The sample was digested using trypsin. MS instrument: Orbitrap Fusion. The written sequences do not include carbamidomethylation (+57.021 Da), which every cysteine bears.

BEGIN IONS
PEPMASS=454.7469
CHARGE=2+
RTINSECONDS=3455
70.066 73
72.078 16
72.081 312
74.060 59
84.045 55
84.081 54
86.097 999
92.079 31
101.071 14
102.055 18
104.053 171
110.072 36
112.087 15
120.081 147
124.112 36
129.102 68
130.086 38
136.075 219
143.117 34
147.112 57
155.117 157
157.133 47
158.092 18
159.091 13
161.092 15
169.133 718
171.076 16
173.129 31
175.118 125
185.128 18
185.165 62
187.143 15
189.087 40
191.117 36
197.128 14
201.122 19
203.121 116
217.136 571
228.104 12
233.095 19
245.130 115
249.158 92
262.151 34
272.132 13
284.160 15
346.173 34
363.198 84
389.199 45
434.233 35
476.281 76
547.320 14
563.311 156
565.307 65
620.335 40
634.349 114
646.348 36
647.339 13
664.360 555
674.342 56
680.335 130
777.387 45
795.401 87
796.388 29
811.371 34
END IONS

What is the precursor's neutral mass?
907.479 Da, found by subtracting 1.00728 from the m/z and multiplying the difference by 2.

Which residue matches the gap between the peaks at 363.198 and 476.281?
The gap equals 113.083 and corresponds to leucine or isoleucine (L/I), which has a residue mass of 113.084.

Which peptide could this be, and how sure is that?
LMTSLTSR
Assignment confidence: confident, 99%
Alternative assignments: none

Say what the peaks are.
y1 +R = 175.118, y2 +S = 262.151, y3 +T = 363.198, y4 +L = 476.281, y5 +S = 563.311, y6 +T = 664.360, y7 +M = 795.401, b2 +LM = 245.130, b3 +T = 346.173, b6 +SLT = 647.339, y1-NH3 = 158.092, y6-H2O = 646.348, y7-H2O = 777.387, y7-H2O^2 = 389.199, a2 = 217.136, internal-TS-CO = 161.092, internal-TS-H2O = 171.076, internal-SL-CO = 173.129, internal-TS = 189.087, internal-SL = 201.122, internal-MT = 233.095, immonium T = 74.060, immonium L/I = 86.097, immonium M = 104.053, immonium R-NH3 = 112.087